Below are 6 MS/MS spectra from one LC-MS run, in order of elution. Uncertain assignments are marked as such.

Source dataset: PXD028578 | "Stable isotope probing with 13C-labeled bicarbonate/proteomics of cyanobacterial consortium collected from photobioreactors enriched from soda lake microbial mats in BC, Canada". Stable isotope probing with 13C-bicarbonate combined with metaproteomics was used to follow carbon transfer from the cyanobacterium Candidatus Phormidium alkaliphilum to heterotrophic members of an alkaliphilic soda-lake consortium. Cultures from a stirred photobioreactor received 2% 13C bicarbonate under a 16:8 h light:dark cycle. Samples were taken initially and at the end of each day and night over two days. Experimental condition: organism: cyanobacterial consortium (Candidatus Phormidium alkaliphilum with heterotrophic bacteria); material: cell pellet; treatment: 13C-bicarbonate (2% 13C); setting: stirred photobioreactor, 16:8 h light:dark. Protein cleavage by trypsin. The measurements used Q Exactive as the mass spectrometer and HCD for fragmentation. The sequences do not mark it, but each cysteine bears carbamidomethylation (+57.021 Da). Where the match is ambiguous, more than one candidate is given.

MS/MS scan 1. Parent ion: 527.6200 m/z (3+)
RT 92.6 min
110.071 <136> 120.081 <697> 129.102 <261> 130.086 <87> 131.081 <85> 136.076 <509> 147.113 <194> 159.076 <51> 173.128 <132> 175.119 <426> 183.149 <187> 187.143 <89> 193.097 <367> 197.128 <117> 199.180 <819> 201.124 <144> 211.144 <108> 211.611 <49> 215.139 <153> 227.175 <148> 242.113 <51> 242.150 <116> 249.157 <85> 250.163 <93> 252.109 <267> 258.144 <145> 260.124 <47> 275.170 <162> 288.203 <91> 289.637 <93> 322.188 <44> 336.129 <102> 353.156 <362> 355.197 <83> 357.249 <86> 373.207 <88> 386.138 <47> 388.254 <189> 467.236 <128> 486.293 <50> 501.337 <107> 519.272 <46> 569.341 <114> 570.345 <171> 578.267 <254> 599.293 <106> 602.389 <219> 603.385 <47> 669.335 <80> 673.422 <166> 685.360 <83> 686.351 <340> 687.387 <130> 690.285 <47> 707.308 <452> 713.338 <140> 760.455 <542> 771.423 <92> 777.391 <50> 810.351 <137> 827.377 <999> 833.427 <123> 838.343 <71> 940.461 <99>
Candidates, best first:
#1 NHTPQEISATILQK with an M+1 precursor | high, 99%
Mods: none | Formula: C68H114N20O23 | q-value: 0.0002 | Measured neutral mass: 1579.838 Da (M+1 peak)
Peak identities:
  110.07 Imm-H
  129.10 y(1)-H2O+
  130.09 y(1)-NH3+
  147.11 y(1)+
  242.11 SAT-H2O internal
  252.11 b(2)+
  258.14 y(2)-NH3+
  260.12 SAT internal
  275.17 y(2)+
  289.64 b(5)++
  336.13 b(3)-NH3+
  353.16 b(3)+
  373.21 ISAT internal
  388.25 y(3)+
  501.34 y(4)+
  578.27 b(5)+
  602.39 y(5)+
  673.42 y(6)+
  690.29 b(6)-NH3+
  707.31 b(6)+
  760.46 y(7)+

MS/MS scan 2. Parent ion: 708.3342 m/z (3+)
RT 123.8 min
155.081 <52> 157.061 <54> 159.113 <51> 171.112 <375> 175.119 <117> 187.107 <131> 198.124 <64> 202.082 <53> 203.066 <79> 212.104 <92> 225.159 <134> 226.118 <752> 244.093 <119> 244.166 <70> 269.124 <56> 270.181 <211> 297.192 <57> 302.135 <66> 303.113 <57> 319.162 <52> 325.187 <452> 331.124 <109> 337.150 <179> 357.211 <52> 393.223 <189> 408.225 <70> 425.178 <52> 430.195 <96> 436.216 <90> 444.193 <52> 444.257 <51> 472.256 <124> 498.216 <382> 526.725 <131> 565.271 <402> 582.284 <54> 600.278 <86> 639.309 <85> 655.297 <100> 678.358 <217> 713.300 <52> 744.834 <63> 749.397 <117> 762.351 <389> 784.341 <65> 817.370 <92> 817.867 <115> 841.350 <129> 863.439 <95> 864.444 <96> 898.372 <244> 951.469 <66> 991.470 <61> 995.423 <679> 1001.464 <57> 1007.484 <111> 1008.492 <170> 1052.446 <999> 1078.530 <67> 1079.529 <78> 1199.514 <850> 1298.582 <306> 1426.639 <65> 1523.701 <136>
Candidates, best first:
#1 GPNSSPVTACAAGSNAIGDAFR with an M+3 precursor | high, 99%
Mods: only the fixed ones | Formula: C87H138N28O32S | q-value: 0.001 | Measured neutral mass: 2121.981 Da (M+3 peak)
Peak identities:
  155.08 b(2)+
  175.12 y(1)+
  269.12 b(3)+
  393.22 y(3)+
  425.18 b(5)-H2O+
  565.27 y(5)+
  639.31 b(7)+
  655.30 y(13)++
  678.36 y(6)+
  749.40 y(7)+
  863.44 y(8)+
  864.44 y(8)+ isotope
  1007.48 y(10)+
  1008.49 y(10)+ isotope
  1078.53 y(11)+
  1079.53 y(11)+ isotope

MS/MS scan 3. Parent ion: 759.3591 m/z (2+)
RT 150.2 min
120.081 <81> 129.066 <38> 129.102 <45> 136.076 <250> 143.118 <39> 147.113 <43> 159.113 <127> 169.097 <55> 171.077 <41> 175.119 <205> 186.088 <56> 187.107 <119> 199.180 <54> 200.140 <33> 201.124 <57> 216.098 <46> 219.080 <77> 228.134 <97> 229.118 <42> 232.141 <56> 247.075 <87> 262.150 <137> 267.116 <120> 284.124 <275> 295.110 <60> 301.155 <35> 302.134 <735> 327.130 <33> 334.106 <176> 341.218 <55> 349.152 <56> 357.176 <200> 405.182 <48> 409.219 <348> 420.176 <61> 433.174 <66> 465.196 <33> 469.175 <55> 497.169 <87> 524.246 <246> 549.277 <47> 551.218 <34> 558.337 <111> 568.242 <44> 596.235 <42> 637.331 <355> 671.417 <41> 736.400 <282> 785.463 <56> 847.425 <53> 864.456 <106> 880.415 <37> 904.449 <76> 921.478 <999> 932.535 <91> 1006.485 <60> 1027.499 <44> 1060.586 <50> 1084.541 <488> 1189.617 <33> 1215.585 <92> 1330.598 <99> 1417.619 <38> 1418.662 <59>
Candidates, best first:
#1 VSDMYGQPLDFSR with an M+3 precursor | high, 98%
Mods: none | Formula: C66H99N17O22S | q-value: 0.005 | Measured neutral mass: 1516.704 Da (M+3 peak)
Peak identities:
  120.08 Imm-F
  136.08 Imm-Y
  159.11 a(2)+
  169.10 b(2)-H2O+
  175.12 y(1)+
  187.11 b(2)+
  262.15 y(2)+
  284.12 b(3)-H2O+
  302.13 b(3)+
  334.11 SDM internal
  349.15 YGQ internal
  405.18 a(4)+
  409.22 y(3)+
  433.17 b(4)+
  497.17 SDMY internal
  524.25 y(4)+
  568.24 a(5)+
  596.24 b(5)+
  637.33 y(5)+

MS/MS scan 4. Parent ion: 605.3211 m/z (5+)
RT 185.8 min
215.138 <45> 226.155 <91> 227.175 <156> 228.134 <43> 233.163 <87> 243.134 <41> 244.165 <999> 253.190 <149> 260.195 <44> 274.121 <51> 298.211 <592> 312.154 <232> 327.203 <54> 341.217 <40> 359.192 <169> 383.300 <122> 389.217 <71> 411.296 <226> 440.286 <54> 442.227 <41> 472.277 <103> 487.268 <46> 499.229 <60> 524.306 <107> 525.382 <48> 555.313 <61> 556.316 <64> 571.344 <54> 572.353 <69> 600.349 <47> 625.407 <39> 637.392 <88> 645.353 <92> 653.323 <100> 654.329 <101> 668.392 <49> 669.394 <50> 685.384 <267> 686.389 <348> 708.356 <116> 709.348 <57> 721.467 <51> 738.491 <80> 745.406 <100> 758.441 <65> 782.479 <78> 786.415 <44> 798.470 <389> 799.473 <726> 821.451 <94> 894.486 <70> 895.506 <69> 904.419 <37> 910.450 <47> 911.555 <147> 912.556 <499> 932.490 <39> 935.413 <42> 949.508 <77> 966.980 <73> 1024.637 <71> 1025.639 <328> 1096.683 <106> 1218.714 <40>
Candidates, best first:
#1 KMAVGIEGIEGSTHGHDVIPVDAALTYLK with an M+1 precursor | medium, 70%
#2 another sequence or form | very low, 30%
Measured neutral mass: 3021.569 Da (M+1 peak)
Peak identities:
  260.20 y(2)+
  487.27 b(5)+
  524.31 y(4)+
  572.35 a(6)+
  600.35 b(6)+
  637.39 y(5)+
  708.36 y(20)+++
  786.42 b(8)+
  894.49 y(8)+

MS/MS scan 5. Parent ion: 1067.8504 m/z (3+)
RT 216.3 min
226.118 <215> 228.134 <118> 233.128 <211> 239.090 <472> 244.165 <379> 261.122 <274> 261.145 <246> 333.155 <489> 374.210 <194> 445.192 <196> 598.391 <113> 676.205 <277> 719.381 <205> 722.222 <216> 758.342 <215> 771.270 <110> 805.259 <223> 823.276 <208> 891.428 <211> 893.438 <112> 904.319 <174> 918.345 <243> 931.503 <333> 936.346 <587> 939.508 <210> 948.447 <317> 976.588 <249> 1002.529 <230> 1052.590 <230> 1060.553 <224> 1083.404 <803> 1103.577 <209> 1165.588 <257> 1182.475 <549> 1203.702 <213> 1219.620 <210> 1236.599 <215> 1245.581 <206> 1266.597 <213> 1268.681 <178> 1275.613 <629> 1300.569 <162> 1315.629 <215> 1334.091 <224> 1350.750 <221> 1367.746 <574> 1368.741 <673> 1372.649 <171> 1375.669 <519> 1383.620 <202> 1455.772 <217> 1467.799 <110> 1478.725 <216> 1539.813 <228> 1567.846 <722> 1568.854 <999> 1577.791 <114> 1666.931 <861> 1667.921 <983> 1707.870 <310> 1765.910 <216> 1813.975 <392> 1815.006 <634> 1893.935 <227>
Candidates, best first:
#1 ELEM[Oxidation]PIIMHDFLTAGFTANTTLSKWCR with an M+3 precursor | very low, 25%
#2 ELEMPIIM[Oxidation]HDFLTAGFTANTTLSKWCR with an M+3 precursor | very low, 15%
#3 another sequence or form | low, 60%
Measured neutral mass: 3200.529 Da (M+3 peak)
Peak identities for the first candidate:
  261.12 y(3)++
  1165.59 y(9)+
  1219.62 y(10)-NH3+
  1236.60 y(10)+
  1266.60 b(23)-H2O++
  1275.61 b(23)++
  1372.65 b(11)+
  1478.73 y(25)++

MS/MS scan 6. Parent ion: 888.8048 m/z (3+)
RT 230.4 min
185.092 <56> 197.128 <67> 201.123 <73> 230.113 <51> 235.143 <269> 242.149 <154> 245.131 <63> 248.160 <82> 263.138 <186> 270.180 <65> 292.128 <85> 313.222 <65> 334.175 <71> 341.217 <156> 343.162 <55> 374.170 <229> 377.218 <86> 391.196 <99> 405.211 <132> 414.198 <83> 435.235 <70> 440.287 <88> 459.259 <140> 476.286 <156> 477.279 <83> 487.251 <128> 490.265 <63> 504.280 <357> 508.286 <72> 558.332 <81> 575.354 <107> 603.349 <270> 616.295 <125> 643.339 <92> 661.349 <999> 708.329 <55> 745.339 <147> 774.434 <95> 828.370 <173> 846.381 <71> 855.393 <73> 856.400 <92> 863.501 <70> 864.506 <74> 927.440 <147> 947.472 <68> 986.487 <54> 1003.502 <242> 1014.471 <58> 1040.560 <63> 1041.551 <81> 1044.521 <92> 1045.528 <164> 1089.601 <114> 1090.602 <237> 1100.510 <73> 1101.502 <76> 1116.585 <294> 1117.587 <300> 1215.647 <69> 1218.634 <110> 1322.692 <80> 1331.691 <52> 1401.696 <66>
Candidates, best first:
#1 VYAGLVPFEIEETVLDNLPSTQTK with an M+1 precursor | high, 99%
Mods: none | Formula: C121H191N27O40 | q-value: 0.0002 | Measured neutral mass: 2663.393 Da (M+1 peak)
Peak identities:
  185.09 PS internal
  197.13 VP internal
  201.12 TV internal
  230.11 TQ internal
  235.14 a(2)+
  242.15 AGL internal
  245.13 b(2)-H2O+
  248.16 y(2)+
  263.14 b(2)+
  270.18 GLV internal
  292.13 YAG internal
  334.18 b(3)+
  341.22 AGLV internal
  343.16 LDN internal
  374.17 PFE internal
  391.20 b(4)+
  405.21 YAGL internal
  414.20 PSTQ internal
  459.26 y(4)-H2O+
  476.29 a(5)+
  487.25 PFEI internal
  504.28 b(5)+
  575.35 a(6)+
  603.35 b(6)+
  616.30 PFEIE internal
  643.34 y(6)-H2O+
  661.35 y(6)+
  745.34 PFEIEE internal
  774.43 y(7)+
  1003.50 y(9)+
  1089.60 b(10)+
  1090.60 b(10)+ isotope
  1116.59 y(10)+
  1117.59 y(10)+ isotope
  1215.65 y(11)+
  1218.63 b(11)+